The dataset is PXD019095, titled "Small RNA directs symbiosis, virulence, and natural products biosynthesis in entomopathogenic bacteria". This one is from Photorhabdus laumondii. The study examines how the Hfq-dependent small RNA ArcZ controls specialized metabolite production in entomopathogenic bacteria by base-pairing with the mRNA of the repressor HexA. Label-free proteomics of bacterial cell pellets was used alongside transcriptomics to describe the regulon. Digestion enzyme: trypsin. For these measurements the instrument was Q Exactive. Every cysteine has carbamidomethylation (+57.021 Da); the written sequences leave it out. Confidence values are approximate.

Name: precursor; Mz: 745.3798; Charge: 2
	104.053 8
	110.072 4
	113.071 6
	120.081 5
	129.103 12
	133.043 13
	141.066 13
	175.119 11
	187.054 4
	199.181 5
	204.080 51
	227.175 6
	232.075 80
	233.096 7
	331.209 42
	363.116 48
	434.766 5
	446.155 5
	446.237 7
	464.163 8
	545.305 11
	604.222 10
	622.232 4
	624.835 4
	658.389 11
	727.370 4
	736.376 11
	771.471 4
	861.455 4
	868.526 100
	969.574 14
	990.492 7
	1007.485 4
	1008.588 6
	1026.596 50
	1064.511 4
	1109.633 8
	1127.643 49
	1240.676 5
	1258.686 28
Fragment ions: 868.526 = y(8) | 232.075 = b(2) | 204.080 = a(2) | 1026.596 = y(10) | 1127.643 = y(11) | 363.116 = b(3) | 331.209 = y(3) | 1258.686 = y(12) | 969.574 = y(9) | 133.043 = a(1) | 736.376 = precursor-H2O++ | 175.119 = y(1) | 658.389 = y(6) | 545.305 = y(5) | 604.222 = b(6)-H2O | 104.053 = imm. M | 464.163 = b(4) | 1109.633 = y(11)-H2O | 446.237 = y(4) | 233.096 = internal-MT | 1008.588 = y(10)-H2O | 227.175 = internal-II | 446.155 = b(4)-H2O | 199.181 = internal-II-CO | 1240.676 = y(12)-H2O | 434.766 = y(8)++ | 622.232 = b(6) | 771.471 = y(7)
Proposed peptide: CAMTGTPIIVDGVR
Estimated confidence: very high
Formula: C62H108N18O20S2; Calculated mass: 1488.7429 Da; Precursor mass error: +1.5 ppm; Cleavages seen: 11 of 13; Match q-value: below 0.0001; From protein: Alanine racemase (dadX, A0A6L9JLZ7); Protein positions: 282-295; Taxon: Photorhabdus laumondii